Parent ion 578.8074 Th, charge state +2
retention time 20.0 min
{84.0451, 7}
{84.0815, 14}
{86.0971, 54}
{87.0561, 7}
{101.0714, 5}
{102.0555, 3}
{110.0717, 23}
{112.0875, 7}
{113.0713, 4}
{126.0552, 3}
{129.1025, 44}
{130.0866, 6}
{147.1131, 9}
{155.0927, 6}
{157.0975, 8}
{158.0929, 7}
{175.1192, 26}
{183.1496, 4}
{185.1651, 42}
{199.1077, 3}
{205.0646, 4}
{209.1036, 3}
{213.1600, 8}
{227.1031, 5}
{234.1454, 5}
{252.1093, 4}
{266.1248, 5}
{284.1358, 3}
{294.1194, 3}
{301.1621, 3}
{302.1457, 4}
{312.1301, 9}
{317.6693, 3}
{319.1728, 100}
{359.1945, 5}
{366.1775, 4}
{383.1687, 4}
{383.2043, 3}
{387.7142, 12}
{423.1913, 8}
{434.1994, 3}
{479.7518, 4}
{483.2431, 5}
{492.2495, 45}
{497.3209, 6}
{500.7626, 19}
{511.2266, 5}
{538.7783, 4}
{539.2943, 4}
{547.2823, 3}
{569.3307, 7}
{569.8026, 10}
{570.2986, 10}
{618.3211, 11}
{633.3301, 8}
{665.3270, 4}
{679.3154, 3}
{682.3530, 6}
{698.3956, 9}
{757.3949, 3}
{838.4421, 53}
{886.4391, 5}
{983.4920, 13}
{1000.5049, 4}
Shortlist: {"GVPERAIDGSR": "99%"}
Mods: none | Calculated mass: 1155.5996 Da | Precursor error: +0.5 ppm | Matched intensity: 66% | Bond coverage: 7 of 10 | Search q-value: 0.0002 | Neutral mass: 1155.600 Da | Residues the ladder does not order: G1-V2, P3-E4, G9-S10
Ion assignments:
84.0451	imm E-H2O
86.0971	imm L/I
102.0555	imm E
112.0875	imm R-NH3
129.1025	a2
157.0975	b2
158.0929	y1-NH3
175.1192	y1
199.1077	internal PE-CO
227.1031	internal PE
301.1621	y3-H2O
302.1457	y3-NH3
319.1728	y3
383.2043	internal PER
387.7142	y7++
434.1994	y4
483.2431	b10-NH3++
492.2495	y9-NH3++
500.7626	y9++
539.2943	b5
547.2823	y5
569.8026	parent-H2O++
570.2986	parent-NH3++
618.3211	y6
682.3530	internal PERAID
757.3949	y7-NH3
838.4421	b8
886.4391	y8-NH3
983.4920	y9-NH3

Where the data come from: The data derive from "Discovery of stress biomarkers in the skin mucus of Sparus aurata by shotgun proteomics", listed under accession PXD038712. The sample was prepared from Sparus aurata. Conditions of this sample: material: skin mucus; treatment: hypoxia. For digestion, trypsin was used. Data acquired on Q Exactive.